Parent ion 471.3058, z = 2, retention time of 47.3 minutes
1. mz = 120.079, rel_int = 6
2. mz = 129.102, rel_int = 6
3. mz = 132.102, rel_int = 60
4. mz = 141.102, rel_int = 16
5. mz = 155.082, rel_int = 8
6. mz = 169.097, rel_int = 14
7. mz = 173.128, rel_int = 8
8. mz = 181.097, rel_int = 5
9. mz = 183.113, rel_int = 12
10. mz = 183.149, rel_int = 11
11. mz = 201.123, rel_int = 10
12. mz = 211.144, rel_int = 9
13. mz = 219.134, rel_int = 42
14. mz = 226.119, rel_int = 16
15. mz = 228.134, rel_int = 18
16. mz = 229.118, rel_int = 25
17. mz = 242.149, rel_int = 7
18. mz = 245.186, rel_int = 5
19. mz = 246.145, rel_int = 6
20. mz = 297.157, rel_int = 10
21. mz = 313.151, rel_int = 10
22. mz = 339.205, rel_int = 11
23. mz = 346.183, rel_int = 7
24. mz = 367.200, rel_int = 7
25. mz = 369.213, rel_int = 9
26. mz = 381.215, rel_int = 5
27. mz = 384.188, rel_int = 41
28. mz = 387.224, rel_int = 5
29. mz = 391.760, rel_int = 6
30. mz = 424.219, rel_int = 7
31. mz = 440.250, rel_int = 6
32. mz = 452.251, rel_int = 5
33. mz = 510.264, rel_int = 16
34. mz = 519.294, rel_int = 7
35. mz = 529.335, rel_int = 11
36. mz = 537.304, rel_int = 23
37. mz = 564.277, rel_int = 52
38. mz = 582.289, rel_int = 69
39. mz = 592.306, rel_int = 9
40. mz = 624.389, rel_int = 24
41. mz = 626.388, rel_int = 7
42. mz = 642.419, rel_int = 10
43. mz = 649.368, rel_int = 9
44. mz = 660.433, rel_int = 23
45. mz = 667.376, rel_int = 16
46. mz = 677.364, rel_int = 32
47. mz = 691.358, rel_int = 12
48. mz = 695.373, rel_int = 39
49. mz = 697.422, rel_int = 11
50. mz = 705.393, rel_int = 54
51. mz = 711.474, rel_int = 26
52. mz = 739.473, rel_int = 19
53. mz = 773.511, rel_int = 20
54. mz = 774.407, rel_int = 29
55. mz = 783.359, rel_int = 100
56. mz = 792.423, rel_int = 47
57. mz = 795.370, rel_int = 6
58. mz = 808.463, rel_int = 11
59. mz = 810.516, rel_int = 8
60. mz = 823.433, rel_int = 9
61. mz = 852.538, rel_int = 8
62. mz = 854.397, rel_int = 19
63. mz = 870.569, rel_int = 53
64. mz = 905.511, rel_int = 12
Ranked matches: {"APLSKSLLL": "99%"}
Chemical formula: C44H80N10O12
Error: +1.4 ppm
Matched intensity: 19%
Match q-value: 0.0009
Protein match: Ubiquitin-associated domain-containing protein 2 (UBAC2, Q8NBM4)
Position in protein: 13-21
Observed mass: 940.597 Da
Stretches of unproven order: K5-L7
Peak identities: 132.102 (y1); 245.186 (y2); 660.433 (y6); 773.511 (y7); 870.569 (y8); 169.097 (b2); 369.213 (b4); 697.422 (b7); 810.516 (b8); 642.419 (y6-H2O); 141.102 (a2)

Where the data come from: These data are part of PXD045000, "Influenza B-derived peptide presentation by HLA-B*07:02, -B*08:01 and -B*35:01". Organism of origin: Homo sapiens. The study identifies influenza B virus peptides presented by HLA-B*07:02, -B*08:01 and -B*35:01, using C1R B-lymphoblastoid cells transfected with each allele, infected with influenza B or left uninfected, and profiling HLA class I immunopeptidomes. This deposit holds the uninfected C1R.B*07:02 and C1R.B*35:01 samples, each split into 9 peptide fraction pools. Recorded for this sample: strain: C1R.B*07:02; material: B-lymphoblastoid cells; genotype: transfected with HLA-B*07:02; treatment: uninfected; extract: HLA class I peptides immunopurified with W6/32 antibody; fraction: pool 4. Prep note: protease digestion skipped. Instrument used: Q Exactive.